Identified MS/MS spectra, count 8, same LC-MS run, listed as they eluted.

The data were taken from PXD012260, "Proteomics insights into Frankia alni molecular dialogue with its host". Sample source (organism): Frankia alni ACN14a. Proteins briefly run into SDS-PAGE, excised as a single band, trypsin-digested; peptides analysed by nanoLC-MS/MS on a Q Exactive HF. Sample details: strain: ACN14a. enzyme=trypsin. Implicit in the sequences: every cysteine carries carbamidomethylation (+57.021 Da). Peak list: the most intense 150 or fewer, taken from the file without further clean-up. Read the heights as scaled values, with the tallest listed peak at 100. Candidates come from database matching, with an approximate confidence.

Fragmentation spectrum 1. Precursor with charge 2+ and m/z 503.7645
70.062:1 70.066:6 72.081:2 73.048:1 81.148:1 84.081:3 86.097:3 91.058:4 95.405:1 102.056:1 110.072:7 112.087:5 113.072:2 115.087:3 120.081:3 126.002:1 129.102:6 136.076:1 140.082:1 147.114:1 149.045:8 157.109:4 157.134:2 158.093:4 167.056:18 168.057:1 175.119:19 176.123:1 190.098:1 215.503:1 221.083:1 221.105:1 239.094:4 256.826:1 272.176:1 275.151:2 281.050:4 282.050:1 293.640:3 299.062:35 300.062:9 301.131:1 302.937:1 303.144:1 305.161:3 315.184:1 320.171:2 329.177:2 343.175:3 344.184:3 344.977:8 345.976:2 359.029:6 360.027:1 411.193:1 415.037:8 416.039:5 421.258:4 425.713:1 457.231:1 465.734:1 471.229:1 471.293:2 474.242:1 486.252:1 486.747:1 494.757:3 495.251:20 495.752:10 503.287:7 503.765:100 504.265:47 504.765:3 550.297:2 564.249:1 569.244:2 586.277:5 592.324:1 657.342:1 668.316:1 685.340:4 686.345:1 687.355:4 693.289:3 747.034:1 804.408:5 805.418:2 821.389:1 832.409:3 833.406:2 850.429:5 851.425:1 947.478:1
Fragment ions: y1 (175.119); y3 (421.258); y4 (550.297); y5 (687.355); y5++ (344.184); y6 (850.429); y6++ (425.713); b2 (320.171); b3 (457.231); b4 (586.277); b4++ (293.640); b5 (685.340); b5++ (343.175); b6 (832.409); y1-H2O (157.109); y1-NH3 (158.093); y2-NH3 (305.161); b2-NH3 (303.144); b4-NH3 (569.244); b5-NH3 (668.316); a5 (657.342); parent-H2O++ (494.757); parent-NH3++ (495.251); parent++ (503.765); imm. V (72.081); imm. E (102.056); imm. H (110.072); imm. R-NH3 (112.087); imm. F (120.081); imm. Y (136.076); y1 iso1 (176.123); parent-NH3++ iso1 (495.752); parent++ iso1 (504.265); parent++ iso2 (504.765); b5 iso1 (686.345); b6 iso1 (833.406); y6 iso1 (851.425)
Leading candidate: RYHEVFR [almost certain]
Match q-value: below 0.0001 | From protein: Halogenase (FRAAL4634, Q0RGW0) | Protein positions: 178-184 | Neutral mass: 1005.514 Da

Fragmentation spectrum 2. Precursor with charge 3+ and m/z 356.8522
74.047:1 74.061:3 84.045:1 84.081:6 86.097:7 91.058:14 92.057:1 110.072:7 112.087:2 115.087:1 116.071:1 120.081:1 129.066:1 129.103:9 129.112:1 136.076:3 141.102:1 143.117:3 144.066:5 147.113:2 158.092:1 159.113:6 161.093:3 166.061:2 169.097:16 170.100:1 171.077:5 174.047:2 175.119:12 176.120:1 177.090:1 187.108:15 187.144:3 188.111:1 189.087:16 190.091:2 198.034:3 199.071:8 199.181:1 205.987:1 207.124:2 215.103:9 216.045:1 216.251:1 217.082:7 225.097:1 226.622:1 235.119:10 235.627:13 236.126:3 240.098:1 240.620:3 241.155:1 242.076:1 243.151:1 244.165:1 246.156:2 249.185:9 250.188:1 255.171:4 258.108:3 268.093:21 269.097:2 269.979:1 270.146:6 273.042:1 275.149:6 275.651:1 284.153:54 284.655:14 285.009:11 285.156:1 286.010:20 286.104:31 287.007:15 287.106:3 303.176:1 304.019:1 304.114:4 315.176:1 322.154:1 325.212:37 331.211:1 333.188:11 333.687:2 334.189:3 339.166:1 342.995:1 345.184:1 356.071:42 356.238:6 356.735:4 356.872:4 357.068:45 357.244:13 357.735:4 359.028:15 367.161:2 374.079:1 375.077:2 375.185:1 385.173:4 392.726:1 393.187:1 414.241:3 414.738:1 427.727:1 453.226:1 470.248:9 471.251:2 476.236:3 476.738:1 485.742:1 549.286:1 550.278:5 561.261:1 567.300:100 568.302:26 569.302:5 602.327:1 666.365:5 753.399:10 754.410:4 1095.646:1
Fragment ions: y1 (175.119); y2 (246.156); y3 (333.188); y4 (470.248); y4++ (235.627); y5 (567.300); y5++ (284.153); y6 (666.365); y7 (753.399); y8++ (427.727); b2 (215.103); y1-NH3 (158.092); y3-H2O (315.176); y4-H2O++ (226.622); y5-H2O (549.286); y5-NH3 (550.278); y5-H2O++ (275.149); y9-H2O++ (476.236); b4-H2O (385.173); a2 (187.108); internal TS-CO (161.093); internal TS-H2O (171.077); internal TS (189.087); internal DT-H2O (199.071); internal PH-CO (207.124); internal DT (217.082); internal HS (225.097); internal PH (235.119); internal DTS-H2O (286.104); internal DTS (304.114); internal VPH (334.189); internal PHSA (393.187); imm. T (74.061); imm. H (110.072); imm. R-NH3 (112.087); imm. R (129.112); y1 iso1 (176.120); a2 iso1 (188.111); internal TS iso1 (190.091); y5-H2O++ iso1 (275.651); y5++ iso1 (284.655); y5++ iso2 (285.156); internal DTS-H2O iso1 (287.106); y4 iso1 (471.251); y9-H2O++ iso1 (476.738); y5 iso1 (568.302); y5 iso2 (569.302)
Leading candidate: VDTSVPHSAR [almost certain]
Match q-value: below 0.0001 | From protein: S-adenosyl methyltransferase (FRAAL0152, Q0RUB2) | Protein positions: 24-33 | Neutral mass: 1067.535 Da

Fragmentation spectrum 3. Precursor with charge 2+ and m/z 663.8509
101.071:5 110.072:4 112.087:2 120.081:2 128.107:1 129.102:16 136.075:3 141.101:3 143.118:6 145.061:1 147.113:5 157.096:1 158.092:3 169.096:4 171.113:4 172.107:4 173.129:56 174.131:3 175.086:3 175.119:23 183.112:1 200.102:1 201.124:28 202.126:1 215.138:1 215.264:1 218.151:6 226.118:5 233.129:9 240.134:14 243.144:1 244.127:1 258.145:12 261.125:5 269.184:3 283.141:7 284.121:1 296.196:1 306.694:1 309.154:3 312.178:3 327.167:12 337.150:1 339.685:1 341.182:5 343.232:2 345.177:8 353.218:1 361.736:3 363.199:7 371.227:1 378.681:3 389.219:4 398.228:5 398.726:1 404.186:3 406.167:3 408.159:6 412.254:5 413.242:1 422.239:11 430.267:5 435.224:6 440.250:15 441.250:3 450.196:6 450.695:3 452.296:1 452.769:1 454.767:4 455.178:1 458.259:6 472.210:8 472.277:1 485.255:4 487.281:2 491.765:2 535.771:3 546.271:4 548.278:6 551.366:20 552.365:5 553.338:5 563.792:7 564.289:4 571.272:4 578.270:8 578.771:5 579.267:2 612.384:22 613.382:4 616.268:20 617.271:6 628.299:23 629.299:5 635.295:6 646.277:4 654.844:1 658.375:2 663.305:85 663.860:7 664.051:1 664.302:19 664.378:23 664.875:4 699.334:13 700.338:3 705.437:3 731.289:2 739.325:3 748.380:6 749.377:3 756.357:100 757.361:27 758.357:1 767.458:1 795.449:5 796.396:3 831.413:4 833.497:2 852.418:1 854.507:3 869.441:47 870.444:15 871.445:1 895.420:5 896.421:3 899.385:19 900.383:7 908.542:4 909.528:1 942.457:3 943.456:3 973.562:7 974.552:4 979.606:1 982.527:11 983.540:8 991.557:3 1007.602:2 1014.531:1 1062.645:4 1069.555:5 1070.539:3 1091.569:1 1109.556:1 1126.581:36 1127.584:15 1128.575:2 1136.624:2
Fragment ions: y1 (175.119); y2 (312.178); y3 (472.210); y4 (571.272); y5 (628.299); y6 (699.334); y7 (756.357); y7++ (378.681); y8 (869.441); y8++ (435.224); y9 (982.527); y9++ (491.765); y10 (1069.555); y11 (1126.581); y11++ (563.792); b2 (201.124); b3 (258.145); b4 (345.177); b5 (458.259); y1-NH3 (158.092); y3-NH3 (455.178); y7-NH3 (739.325); y8-NH3 (852.418); y11-NH3 (1109.556); b2-H2O (183.112); b3-H2O (240.134); b4-H2O (327.167); b5-H2O (440.250); b6-H2O (553.338); a2 (173.129); a5 (430.267); parent-H2O++ (654.844); internal VG-CO (129.102); internal IG-CO (143.118); internal GS (145.061); internal VG (157.096); internal IG (171.113); internal VGS-H2O (226.118); internal VGS (244.127); internal GSLI (371.227); imm. H (110.072); imm. R-NH3 (112.087); a2 iso1 (174.131); b2 iso1 (202.126); b5-H2O iso1 (441.250); y11++ iso1 (564.289); y5 iso1 (629.299); y6 iso1 (700.338); y7 iso1 (757.361); y8 iso1 (870.444); y8 iso2 (871.445); y11 iso1 (1127.584)
Leading candidate: TVGSLIGAGVCHR [almost certain]
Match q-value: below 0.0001 | From protein: Amidohydrolase-related domain-containing protein (FRAAL3096, Q0RL65) | Protein positions: 249-261 | Neutral mass: 1325.687 Da

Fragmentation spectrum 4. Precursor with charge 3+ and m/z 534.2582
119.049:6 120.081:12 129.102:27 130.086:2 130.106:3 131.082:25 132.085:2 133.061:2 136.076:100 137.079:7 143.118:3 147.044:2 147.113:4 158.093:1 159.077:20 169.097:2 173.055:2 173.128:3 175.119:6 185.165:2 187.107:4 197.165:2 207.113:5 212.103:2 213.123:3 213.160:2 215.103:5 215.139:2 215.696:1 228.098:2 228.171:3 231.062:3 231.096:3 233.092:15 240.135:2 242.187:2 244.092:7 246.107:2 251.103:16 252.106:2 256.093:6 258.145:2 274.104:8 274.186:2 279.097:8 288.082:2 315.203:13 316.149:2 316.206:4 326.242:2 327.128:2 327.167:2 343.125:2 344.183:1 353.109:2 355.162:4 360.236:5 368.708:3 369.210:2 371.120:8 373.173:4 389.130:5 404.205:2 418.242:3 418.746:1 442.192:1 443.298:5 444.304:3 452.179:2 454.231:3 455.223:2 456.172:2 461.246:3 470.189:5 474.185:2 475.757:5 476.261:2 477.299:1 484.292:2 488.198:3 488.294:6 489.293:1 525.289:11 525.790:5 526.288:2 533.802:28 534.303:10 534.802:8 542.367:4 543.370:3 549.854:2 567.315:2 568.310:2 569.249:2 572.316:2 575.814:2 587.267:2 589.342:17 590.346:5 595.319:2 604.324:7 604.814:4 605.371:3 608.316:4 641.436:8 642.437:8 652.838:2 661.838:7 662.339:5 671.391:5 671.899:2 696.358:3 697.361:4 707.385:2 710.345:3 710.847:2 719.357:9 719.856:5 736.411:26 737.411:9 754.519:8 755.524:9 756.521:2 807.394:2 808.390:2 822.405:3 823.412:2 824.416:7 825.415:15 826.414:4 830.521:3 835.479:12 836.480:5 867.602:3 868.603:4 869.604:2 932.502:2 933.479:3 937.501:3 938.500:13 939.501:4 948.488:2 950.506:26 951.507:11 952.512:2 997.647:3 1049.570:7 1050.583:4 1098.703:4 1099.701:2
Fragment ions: y1 (147.113); y3 (360.236); y4 (488.294); y5 (589.342); y6 (736.411); y6++ (368.708); y7 (835.479); y7++ (418.242); y8 (950.506); y8++ (475.757); y9 (1049.570); y9++ (525.289); y10++ (575.814); y11++ (604.324); y12++ (661.838); y13++ (719.357); b2 (279.097); y1-H2O (129.102); y1-NH3 (130.086); y5-NH3 (572.316); y8-H2O (932.502); y8-NH3 (933.479); y11-H2O++ (595.319); y12-H2O++ (652.838); y13-H2O++ (710.345); a2 (251.103); internal DG (173.055); internal VD-CO (187.107); internal VD (215.103); internal DD (231.062); internal DGT-H2O (256.093); internal DGT (274.104); internal DDG (288.082); internal TVD (316.149); internal DDGT (389.130); imm. F (120.081); imm. Y (136.076); y1-H2O iso1 (130.106); imm. Y iso1 (137.079); a2 iso1 (252.106); y6++ iso1 (369.210); y7++ iso1 (418.746); y8++ iso1 (476.261); y4 iso1 (489.293); y9++ iso1 (525.790); y9++ iso2 (526.288); y5 iso1 (590.346); y12++ iso1 (662.339); y13-H2O++ iso1 (710.847); y13++ iso1 (719.856); y6 iso1 (737.411); y7 iso1 (836.480); y8 iso1 (951.507); y8 iso2 (952.512)
Leading candidate: YDDGTVDVFTQGRK [almost certain]
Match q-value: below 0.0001 | From protein: Proteasome-associated ATPase (arc, Q0RLU1) | Protein positions: 118-131 | Neutral mass: 1599.753 Da
Probably co-isolated: SAVDQTEIIVVKPAK (3+, m/z 533.31): b2 (159.077); b3 (258.145); y3 (315.203); b4 (373.173); y4 (443.298); y5 (542.367); y6 (641.436); y7 (754.519); y8 (867.602)

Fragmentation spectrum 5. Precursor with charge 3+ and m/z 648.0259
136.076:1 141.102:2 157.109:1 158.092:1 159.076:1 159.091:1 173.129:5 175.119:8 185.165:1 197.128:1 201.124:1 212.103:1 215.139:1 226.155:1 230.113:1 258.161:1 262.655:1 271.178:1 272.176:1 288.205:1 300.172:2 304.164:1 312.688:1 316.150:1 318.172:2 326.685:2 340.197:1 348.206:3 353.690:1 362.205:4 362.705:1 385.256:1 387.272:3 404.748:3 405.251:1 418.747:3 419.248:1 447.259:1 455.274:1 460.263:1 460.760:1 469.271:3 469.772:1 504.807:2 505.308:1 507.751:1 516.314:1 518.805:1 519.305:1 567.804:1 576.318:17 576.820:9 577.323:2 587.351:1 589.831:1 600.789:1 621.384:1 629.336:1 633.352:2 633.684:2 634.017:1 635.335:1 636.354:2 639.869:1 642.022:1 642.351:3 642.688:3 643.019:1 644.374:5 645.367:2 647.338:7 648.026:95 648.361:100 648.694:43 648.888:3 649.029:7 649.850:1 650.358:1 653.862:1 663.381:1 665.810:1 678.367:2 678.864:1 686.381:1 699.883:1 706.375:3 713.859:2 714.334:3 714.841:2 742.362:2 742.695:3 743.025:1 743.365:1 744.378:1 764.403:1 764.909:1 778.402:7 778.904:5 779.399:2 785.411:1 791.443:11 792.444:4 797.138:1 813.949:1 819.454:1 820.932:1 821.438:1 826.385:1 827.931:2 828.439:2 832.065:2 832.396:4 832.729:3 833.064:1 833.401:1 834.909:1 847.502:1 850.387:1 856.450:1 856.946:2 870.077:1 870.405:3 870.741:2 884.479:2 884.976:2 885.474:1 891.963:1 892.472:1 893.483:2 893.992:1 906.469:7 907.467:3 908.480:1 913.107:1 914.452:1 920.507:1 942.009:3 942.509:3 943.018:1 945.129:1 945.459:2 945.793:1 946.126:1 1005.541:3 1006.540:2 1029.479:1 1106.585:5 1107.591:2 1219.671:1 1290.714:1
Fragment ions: y1 (175.119); y2 (288.205); y3 (387.272); y4 (516.314); y5 (587.351); y6 (644.374); y7 (791.443); y8 (906.469); y9 (1005.541); y10 (1106.585); y11 (1219.671); y12 (1290.714); y16++ (893.483); b2++ (157.109); b4++ (262.655); b5++ (326.685); b6++ (362.205); b7++ (418.747); b8++ (469.271); b9++ (518.805); b10++ (576.318); b11++ (649.850); b12++ (678.367); b14++ (778.402); b15++ (827.931); b16++ (884.479); y1-NH3 (158.092); y2-NH3 (271.178); b5-NH3 (635.335); b5-NH3++ (318.172); b6-NH3 (706.375); b6-NH3++ (353.690); b7-NH3 (819.454); b8-NH3 (920.507); b8-H2O++ (460.263); b8-NH3++ (460.760); b10-NH3++ (567.804); parent-H2O+++ (642.022); parent-NH3+++ (642.351); parent+++ (648.026); internal TV-CO (173.129); internal IT-H2O (197.128); internal TV (201.124); internal PN (212.103); internal IT (215.139); internal TVD (316.150); b6++ iso1 (362.705); b7++ iso1 (419.248); b8++ iso1 (469.772); b9++ iso1 (519.305); b10++ iso1 (576.820); b10++ iso2 (577.323); parent-NH3+++ iso1 (642.688); parent-NH3+++ iso2 (643.019); parent+++ iso1 (648.361); parent+++ iso2 (648.694); parent+++ iso3 (649.029); b12++ iso1 (678.864); b14++ iso1 (778.904); b14++ iso2 (779.399); y7 iso1 (792.444); b15++ iso1 (828.439); b16++ iso1 (884.976); b16++ iso2 (885.474); y16++ iso1 (893.992); y8 iso1 (907.467); y9 iso1 (1006.540); y10 iso1 (1107.591)
Leading candidate: RRPNQAITVDFGAEVLR [almost certain]
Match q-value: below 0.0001 | From protein: Lysine--tRNA ligase (lysS, Q0RPT6) | Protein positions: 387-403 | Neutral mass: 1941.056 Da

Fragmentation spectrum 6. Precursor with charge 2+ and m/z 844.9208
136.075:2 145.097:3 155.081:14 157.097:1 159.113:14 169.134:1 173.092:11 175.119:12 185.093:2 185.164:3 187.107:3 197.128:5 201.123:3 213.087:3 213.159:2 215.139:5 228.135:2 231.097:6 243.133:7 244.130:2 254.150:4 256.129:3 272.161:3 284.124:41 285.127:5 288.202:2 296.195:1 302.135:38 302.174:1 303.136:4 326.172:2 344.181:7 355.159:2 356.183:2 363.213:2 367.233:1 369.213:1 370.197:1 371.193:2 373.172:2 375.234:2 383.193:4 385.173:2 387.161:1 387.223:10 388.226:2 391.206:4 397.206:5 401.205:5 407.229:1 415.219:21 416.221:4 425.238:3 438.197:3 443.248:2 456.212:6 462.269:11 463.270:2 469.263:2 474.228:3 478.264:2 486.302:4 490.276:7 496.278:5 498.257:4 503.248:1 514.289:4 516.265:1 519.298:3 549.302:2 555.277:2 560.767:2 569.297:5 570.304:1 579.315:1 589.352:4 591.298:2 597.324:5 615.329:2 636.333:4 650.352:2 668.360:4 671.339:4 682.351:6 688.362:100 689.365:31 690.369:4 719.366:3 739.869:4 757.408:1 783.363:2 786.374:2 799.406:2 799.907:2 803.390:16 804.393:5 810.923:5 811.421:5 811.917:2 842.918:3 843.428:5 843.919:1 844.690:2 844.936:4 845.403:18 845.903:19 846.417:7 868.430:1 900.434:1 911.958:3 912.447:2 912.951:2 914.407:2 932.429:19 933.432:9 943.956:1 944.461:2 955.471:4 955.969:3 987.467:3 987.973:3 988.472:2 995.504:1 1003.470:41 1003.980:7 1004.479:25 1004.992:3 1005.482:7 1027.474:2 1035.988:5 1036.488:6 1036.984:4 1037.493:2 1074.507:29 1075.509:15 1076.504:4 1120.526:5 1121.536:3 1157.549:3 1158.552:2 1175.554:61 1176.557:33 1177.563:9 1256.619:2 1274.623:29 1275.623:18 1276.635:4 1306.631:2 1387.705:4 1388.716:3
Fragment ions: y1 (175.119); y2 (288.202); y3 (375.234); y4 (462.269); y6 (688.362); y7 (803.390); y8 (932.429); y9 (1003.470); y10 (1074.507); y11 (1175.554); y12 (1274.623); y13 (1387.705); b2 (173.092); b3 (302.135); b4 (415.219); b5 (514.289); b6 (615.329); b8 (757.408); y6-NH3 (671.339); y11-H2O (1157.549); y12-H2O (1256.619); b2-H2O (155.081); b3-H2O (284.124); b4-H2O (397.206); b5-H2O (496.278); b6-H2O (597.324); b7-H2O (668.360); a2 (145.097); a4 (387.223); internal DP-CO (185.093); internal IV-CO (185.164); internal VT (201.123); internal DP (213.087); internal IV (213.159); internal EI-CO (215.139); internal TE (231.097); internal EI (243.133); internal TAA (244.130); internal VTA-H2O (254.150); internal VTA (272.161); internal TEI-H2O (326.172); internal TEI (344.181); internal TAAE (373.172); internal TEIV (443.248); b3-H2O iso1 (285.127); b3 iso1 (303.136); a4 iso1 (388.226); b4 iso1 (416.221); y4 iso1 (463.270); y6 iso1 (689.365); y6 iso2 (690.369); y7 iso1 (804.393); y8 iso1 (933.432); y9 iso1 (1004.479); y9 iso2 (1005.482); y10 iso1 (1075.509); y10 iso2 (1076.504); y11-H2O iso1 (1158.552); y11 iso1 (1176.557); y11 iso2 (1177.563); y12 iso1 (1275.623); y12 iso2 (1276.635); y13 iso1 (1388.716)
Leading candidate: ATEIVTAAEDPESSLR [almost certain]
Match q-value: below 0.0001 | From protein: PAS domain-containing protein (FRAAL5693, Q0RDZ1) | Protein positions: 489-504 | Neutral mass: 1687.827 Da

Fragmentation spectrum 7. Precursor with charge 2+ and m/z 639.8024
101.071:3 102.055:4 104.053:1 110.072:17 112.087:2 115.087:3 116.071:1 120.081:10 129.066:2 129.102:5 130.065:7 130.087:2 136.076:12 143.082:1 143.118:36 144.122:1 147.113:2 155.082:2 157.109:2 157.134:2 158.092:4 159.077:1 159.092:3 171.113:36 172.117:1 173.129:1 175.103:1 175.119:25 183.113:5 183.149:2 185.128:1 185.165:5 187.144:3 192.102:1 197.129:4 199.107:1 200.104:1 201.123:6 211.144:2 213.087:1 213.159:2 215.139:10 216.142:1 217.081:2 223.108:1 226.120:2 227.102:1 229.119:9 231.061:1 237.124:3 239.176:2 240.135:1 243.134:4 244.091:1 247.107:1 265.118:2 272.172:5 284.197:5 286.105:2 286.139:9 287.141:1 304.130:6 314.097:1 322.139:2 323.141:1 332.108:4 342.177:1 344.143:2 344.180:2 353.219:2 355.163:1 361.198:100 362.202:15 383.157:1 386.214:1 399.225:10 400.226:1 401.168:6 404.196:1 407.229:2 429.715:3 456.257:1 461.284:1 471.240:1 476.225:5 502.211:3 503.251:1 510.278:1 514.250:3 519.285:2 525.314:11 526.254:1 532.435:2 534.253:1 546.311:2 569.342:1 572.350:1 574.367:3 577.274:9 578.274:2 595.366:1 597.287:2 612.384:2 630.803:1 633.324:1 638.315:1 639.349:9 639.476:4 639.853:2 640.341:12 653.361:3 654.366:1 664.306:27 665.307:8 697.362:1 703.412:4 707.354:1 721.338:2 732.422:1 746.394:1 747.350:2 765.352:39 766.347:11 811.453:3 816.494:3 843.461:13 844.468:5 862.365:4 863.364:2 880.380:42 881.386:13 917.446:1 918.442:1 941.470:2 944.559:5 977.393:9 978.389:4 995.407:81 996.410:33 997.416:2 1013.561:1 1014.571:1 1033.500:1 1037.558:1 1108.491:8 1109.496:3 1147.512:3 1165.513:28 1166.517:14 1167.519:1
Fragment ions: y1 (175.119); y2 (361.198); y3 (476.225); y4 (577.274); y5 (664.306); y6 (765.352); y7 (880.380); y8 (995.407); y9 (1108.491); y10 (1165.513); b2 (171.113); b3 (284.197); b4 (399.225); b5 (514.250); y1-H2O (157.109); y1-NH3 (158.092); y7-H2O (862.365); y8-H2O (977.393); y10-H2O (1147.512); b6-H2O (597.287); a2 (143.118); parent-H2O++ (630.803); internal ID-CO (201.123); internal DT (217.081); internal ID (229.119); internal DD (231.061); internal GID (286.139); internal DDT-H2O (314.097); internal DDT (332.108); internal IDD (344.143); internal GIDD (401.168); imm. R-NH3 (112.087); imm. W (159.092); a2 iso1 (144.122); b2 iso1 (172.117); internal GID iso1 (287.141); y2 iso1 (362.202); b4 iso1 (400.226); y4 iso1 (578.274); y5 iso1 (665.307); y7-H2O iso1 (863.364); y7 iso1 (881.386); y8-H2O iso1 (978.389); y8 iso1 (996.410); y8 iso2 (997.416); y9 iso1 (1109.496); y10 iso1 (1166.517); y10 iso2 (1167.519)
Leading candidate: LGIDDTSTDWR [almost certain]
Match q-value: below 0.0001 | From protein: Myo-inositol 2-dehydrogenase (FRAAL3556, Q0RJW1) | Protein positions: 47-57 | Neutral mass: 1277.590 Da

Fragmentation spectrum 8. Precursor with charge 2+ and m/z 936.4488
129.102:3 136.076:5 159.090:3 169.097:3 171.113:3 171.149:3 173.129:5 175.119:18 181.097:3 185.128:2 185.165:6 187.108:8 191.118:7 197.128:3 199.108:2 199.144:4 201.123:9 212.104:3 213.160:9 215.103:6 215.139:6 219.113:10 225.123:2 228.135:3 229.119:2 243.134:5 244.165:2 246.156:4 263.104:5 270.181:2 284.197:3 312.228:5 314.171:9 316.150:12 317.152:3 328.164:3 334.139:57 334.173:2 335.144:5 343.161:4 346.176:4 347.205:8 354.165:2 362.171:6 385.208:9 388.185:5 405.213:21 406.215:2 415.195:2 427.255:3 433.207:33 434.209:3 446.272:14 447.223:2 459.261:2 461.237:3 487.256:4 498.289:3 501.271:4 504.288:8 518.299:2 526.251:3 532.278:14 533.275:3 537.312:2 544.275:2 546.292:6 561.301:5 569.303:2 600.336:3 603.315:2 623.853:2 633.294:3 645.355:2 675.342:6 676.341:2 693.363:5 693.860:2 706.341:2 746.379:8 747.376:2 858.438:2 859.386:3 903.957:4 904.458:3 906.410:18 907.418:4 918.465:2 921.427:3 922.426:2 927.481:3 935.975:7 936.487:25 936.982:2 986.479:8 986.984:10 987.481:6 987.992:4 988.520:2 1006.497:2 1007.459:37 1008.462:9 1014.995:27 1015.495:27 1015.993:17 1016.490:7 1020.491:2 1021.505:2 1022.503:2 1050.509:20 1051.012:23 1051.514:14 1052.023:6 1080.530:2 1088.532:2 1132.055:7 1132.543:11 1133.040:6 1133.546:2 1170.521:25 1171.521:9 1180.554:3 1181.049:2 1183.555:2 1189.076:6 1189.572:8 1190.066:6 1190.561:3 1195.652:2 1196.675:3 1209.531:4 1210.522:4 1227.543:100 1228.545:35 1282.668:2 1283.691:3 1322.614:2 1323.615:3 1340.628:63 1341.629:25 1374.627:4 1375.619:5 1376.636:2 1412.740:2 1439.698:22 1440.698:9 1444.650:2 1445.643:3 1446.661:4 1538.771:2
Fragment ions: y1 (175.119); y2 (246.156); y3 (347.205); y4 (446.272); y5 (561.301); y6 (675.342); y7 (746.379); y8 (906.410); y9 (1007.459); y10 (1170.521); y11 (1227.543); y12 (1340.628); y13 (1439.698); y14 (1538.771); b2 (219.113); b3 (334.139); b4 (433.207); b5 (532.278); b6 (645.355); y5-NH3 (544.275); y11-H2O (1209.531); y12-H2O (1322.614); b4-H2O (415.195); a2 (191.118); a4 (405.213); internal LG (171.113); internal VV-CO (171.149); internal VT-CO (173.129); internal VL-CO (185.165); internal DV-CO (187.108); internal VV (199.144); internal VT (201.123); internal VL (213.160); internal DV (215.103); internal FD (263.104); internal VLG (270.181); internal VVL (312.228); internal DVV (314.171); internal DVT (316.150); internal FDV (362.171); internal DVVL (427.255); internal FDVV (461.237); imm. Y (136.076); internal DVT iso1 (317.152); b3 iso1 (335.144); a4 iso1 (406.215); b4 iso1 (434.209); y6 iso1 (676.341); y7 iso1 (747.376); y8 iso1 (907.418); y9 iso1 (1008.462); y10 iso1 (1171.521); y11 iso1 (1228.545); y12-H2O iso1 (1323.615); y12 iso1 (1341.629); y13 iso1 (1440.698)
Leading candidate: AFDVVLGYTCANDVTAR [almost certain]
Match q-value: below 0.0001 | From protein: 2-hydroxyhepta-2,4-diene-1,7-dioate isomerase (FRAAL5836, Q0RDK1) | Protein positions: 133-149 | Neutral mass: 1870.883 Da